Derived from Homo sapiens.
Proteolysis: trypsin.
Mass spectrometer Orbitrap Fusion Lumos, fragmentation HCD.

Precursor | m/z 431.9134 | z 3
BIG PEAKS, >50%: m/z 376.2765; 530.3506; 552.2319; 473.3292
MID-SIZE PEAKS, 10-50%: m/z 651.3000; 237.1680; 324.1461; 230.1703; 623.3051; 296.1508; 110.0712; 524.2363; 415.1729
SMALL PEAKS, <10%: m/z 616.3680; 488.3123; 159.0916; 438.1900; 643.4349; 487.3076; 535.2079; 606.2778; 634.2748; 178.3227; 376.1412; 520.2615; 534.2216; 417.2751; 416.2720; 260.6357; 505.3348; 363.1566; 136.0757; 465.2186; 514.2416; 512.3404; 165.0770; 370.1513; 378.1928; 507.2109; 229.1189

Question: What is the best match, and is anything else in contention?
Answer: HWGGNVLGPK[TMT6plex]
Confidence in the match: 99%
Could also be: none in contention

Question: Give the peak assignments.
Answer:
110.0712: immonium H
159.0916: immonium W
230.1703: tag ion
237.1680: y2^2
296.1508: a2
324.1461: b2
363.1566: b3-H2O
376.2765: y1
415.1729: int WGGN
438.1900: b4
473.3292: y2
512.3404: y3-H2O
524.2363: a5
530.3506: y3
534.2216: b5-H2O
535.2079: b5-NH3
552.2319: b5
623.3051: a6
634.2748: b6-NH3
643.4349: y4
651.3000: b6

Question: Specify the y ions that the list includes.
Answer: y1, y2, y3 and y4.

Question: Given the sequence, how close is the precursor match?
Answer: A theoretical m/z of 431.9137 puts the error at -0.7 ppm.